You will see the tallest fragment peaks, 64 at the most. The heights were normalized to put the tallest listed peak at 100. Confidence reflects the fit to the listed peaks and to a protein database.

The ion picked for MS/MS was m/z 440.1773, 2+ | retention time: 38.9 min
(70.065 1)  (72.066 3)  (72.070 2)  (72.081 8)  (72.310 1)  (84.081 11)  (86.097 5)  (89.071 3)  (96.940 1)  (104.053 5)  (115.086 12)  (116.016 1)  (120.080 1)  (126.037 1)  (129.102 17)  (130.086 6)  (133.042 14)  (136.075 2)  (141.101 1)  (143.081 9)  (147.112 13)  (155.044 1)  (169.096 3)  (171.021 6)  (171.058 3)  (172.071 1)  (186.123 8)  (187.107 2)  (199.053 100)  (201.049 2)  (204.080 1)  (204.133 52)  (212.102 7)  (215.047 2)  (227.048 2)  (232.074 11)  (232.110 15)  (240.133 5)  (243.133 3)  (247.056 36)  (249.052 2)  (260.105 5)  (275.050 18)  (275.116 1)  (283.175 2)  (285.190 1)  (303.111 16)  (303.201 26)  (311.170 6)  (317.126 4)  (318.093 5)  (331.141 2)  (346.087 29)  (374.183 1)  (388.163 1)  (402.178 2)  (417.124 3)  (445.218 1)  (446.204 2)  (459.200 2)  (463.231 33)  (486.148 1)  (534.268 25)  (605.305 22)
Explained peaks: V immonium (72.08), K-NH3 immonium (84.08), M immonium (104.05), int(AA-CO) (115.09), a1 (116.02), y1-H2O (129.10), y1-NH3 (130.09), C(cam) immonium (133.04), int(AA) (143.08), y1 (147.11), y2-H2O (186.12), y2-NH3 (187.11), int(AC(cam)-CO) (204.08), y2 (204.13), int(AC(cam)) (232.07), int(C(cam)V-CO) (232.11), a2 (247.06), int(C(cam)V) (260.11), b2 (275.05), y3-H2O (285.19), int(AAC(cam)) (303.11), y3 (303.20), int(C(cam)VG) (317.13), a3 (318.09), int(AC(cam)V) (331.14), b3 (346.09), int(AC(cam)VG) (388.16), int(AAC(cam)V) (402.18), b4 (417.12), y4-H2O (445.22), y4-NH3 (446.20), y4 (463.23), y5 (534.27), y6 (605.31)
Proposed sequence: C(pyrocam)MAAC(cam)VGK, probability 75%
Neutral mass: 878.340 Da

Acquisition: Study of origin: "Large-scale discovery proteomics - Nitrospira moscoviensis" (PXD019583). The sample was sourced from Nitrospira moscoviensis. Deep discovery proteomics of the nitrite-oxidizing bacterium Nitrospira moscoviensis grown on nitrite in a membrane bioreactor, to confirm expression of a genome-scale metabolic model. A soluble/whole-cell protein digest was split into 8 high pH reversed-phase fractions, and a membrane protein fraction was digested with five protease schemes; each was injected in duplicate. Recorded for this sample: run type: fraction series; strain: M-1; genome: NZ_CP011801.1; material: cells; medium: NOB mineral salts medium with nitrite; setting: membrane bioreactor, steady state; extract: soluble protein fraction, high pH reversed-phase fractionated; fraction: high pH fraction 3. The proteins had been digested by trypsin. MS instrument: Q Exactive.